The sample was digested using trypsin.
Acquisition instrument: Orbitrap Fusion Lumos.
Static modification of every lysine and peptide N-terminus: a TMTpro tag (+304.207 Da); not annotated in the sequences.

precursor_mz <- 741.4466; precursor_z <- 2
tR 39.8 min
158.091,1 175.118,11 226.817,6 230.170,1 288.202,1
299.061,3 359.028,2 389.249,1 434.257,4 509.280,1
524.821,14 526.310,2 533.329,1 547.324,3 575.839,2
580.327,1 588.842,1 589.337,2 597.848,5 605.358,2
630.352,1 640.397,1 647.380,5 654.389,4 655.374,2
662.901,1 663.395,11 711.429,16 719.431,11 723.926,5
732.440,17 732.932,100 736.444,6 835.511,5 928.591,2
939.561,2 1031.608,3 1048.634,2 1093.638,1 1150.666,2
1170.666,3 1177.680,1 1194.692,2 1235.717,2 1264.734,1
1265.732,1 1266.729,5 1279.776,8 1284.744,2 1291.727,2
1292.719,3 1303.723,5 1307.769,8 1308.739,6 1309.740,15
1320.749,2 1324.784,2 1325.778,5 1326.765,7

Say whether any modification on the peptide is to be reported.
No modification to report.

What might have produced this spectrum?
EGRVPLHTLR
Certainty: 99%

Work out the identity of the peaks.
732.932 prec-NH3++
732.440 prec-H2O++
524.821 y9++
175.118 y1+
1279.776 a9+
1307.769 b9+
736.444 y6+
597.848 b8++
647.380 b3+
835.511 y7+
434.257 b1+
654.389 b9++
547.324 b7++
1031.608 y9-NH3+
589.337 b8-NH3++
526.310 y4+
1048.634 y9+
939.561 b6-NH3+
1194.692 b8+
288.202 y2+
630.352 b3-NH3+
588.842 b8-H2O++
509.280 y4-NH3+
1093.638 b7+
158.091 y1-NH3+
389.249 y3+

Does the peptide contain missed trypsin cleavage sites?
Missed after R3; count 1.

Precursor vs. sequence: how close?
The calculated m/z equals 741.4472; accordingly, the error equals -0.8 ppm.